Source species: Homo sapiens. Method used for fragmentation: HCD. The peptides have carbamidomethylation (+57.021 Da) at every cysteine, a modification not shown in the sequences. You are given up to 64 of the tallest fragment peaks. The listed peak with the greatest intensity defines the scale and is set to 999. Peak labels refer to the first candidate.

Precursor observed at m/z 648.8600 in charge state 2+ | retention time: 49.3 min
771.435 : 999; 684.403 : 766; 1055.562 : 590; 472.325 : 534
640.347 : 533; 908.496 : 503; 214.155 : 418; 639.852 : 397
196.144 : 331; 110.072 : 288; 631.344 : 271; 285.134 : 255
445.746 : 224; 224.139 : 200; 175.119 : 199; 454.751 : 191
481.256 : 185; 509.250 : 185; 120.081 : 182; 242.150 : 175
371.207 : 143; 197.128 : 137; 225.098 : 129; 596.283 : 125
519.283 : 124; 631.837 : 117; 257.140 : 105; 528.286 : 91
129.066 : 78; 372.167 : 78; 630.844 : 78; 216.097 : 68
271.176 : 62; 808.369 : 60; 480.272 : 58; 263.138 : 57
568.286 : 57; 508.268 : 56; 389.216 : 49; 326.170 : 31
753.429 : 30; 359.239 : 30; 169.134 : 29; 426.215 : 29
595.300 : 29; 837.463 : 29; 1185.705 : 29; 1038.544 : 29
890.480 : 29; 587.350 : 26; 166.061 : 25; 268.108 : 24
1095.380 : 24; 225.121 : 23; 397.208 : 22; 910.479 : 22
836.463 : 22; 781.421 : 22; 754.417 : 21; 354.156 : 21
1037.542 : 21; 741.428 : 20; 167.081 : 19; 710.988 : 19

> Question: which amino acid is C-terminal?
Arginine, symbol R.

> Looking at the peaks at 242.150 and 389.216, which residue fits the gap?
The gap amounts to 147.066; the matching residue is phenylalanine (F) at residue mass 147.068.

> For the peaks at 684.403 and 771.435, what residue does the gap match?
The gap amounts to 87.032; the matching residue is serine (S) at residue mass 87.032.

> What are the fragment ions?
y1 +R (175.119) | y3 +AI (359.239) | y4 +L (472.325) | y5 +D (587.350) | y6 +P (684.403) | y7 +S (771.435) | y8 +H (908.496) | y8++ (454.751) | y9 +F (1055.562) | y9++ (528.286) | b2 +QI (242.150) | b3 +F (389.216) | y2-NH3 (271.176) | y7-H2O (753.429) | y8-H2O (890.480) | y8-H2O++ (445.746) | y9-H2O (1037.542) | y9-NH3 (1038.544) | y9-H2O++ (519.283) | b2-H2O (224.139) | b2-NH3 (225.121) | b3-H2O (371.207) | b4-H2O (508.268) | b4-NH3 (509.250) | b5-H2O (595.300) | b5-NH3 (596.283) | b7-NH3 (808.369) | a2 (214.155) | p-H2O++ (639.852) | p-NH3++ (640.347) | int(HS) (225.098) | int(FH-CO) (257.140) | int(FH) (285.134) | int(PDL) (326.170) | int(FHS-H2O) (354.156) | int(FHS) (372.167) | int(PDLA) (397.208) | immonium H (110.072) | immonium F (120.081)

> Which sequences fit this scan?
QIFHSPDLAIR [90%]